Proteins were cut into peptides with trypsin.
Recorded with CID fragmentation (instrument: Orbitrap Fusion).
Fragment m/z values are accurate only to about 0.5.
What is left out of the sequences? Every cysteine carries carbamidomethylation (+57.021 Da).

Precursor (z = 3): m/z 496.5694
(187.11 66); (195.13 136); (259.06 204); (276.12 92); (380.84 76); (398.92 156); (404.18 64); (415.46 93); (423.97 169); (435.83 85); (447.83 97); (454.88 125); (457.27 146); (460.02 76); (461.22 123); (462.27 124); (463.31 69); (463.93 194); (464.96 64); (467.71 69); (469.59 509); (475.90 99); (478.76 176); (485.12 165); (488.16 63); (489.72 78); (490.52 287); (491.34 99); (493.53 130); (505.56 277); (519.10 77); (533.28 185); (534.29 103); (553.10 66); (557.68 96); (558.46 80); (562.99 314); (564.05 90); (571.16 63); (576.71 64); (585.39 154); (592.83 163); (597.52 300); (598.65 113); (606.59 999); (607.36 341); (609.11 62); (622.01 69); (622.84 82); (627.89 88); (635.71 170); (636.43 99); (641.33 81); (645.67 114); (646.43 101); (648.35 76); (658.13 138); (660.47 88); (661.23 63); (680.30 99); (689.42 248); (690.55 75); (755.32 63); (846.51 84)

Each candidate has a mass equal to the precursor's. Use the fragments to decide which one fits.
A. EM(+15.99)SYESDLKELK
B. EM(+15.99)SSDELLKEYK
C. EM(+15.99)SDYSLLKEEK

Option C.

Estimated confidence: 99%
Assigned peaks: 259.06 is b2-H2O or y2-NH3, 276.12 is y2, 423.97 is y7²⁺, 461.22 is b4-H2O, 469.59 is b8-H2O²⁺, 505.56 is y8²⁺, 533.28 is y4, 562.99 is y9²⁺, 597.52 is y10-H2O²⁺ or b10-H2O²⁺, 606.59 is y10²⁺, 680.30 is y11²⁺, 846.51 is y7